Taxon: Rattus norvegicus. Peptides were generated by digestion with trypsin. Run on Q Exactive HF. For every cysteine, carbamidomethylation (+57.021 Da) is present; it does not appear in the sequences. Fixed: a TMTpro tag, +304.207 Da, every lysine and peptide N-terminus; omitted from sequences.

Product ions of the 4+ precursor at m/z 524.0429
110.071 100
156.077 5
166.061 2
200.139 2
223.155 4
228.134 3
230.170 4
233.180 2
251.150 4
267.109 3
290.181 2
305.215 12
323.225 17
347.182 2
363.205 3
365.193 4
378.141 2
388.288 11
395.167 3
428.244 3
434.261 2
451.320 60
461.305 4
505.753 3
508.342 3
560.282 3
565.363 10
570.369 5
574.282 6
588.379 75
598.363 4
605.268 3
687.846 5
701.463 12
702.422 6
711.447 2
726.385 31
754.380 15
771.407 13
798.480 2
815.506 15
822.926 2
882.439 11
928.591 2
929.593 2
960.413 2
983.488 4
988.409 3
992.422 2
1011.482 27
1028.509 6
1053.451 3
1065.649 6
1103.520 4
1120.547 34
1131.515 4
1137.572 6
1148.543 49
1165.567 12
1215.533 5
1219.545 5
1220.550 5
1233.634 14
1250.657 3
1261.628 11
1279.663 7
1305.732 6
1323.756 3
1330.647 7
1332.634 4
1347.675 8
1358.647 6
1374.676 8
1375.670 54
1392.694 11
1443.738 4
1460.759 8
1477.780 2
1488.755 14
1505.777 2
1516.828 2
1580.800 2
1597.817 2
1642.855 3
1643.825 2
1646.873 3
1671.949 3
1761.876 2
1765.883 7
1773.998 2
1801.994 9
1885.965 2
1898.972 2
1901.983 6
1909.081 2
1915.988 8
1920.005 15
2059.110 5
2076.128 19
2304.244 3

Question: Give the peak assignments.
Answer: [(451.320, "y1 +K"), (588.379, "y2 +H"), (701.463, "y3 +I"), (815.506, "y4 +N"), (928.591, "y5 +I"), (1065.649, "y6 +H"), (1516.828, "y10"), (771.407, "b5"), (1028.509, "b7 +QE"), (1165.567, "b8 +H"), (1392.694, "b10 +IN"), (1505.777, "b11 +I"), (570.369, "y2-H2O"), (798.480, "y4-NH3"), (1305.732, "y8-NH3"), (754.380, "b5-NH3"), (882.439, "b6-NH3"), (1011.482, "b7-NH3"), (505.753, "b7-H2O^2+"), (1148.543, "b8-NH3"), (574.282, "b8-H2O^2+"), (1261.628, "b9-NH3"), (1374.676, "b10-H2O"), (1375.670, "b10-NH3"), (687.846, "b10-H2O^2+"), (1488.755, "b11-NH3"), (1137.572, "a8"), (1477.780, "a11"), (200.139, "internal IN-CO"), (223.155, "internal HI-CO"), (228.134, "internal IN"), (251.150, "internal HI"), (267.109, "internal EH"), (365.193, "internal HIN"), (395.167, "internal HQE"), (110.071, "H immonium"), (305.215, "tag ion"), (929.593, "y5 13C")]

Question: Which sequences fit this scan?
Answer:
1. QGSGHQEHINIHK | confident, 99%

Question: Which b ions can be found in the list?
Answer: b5, b7, b8, b10 and b11.

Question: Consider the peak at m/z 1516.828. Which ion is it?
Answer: m/z 1516.828 = y10; the last 10 residues (GHQEHINIHK), charge 1+.

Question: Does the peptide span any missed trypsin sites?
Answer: Count: 0.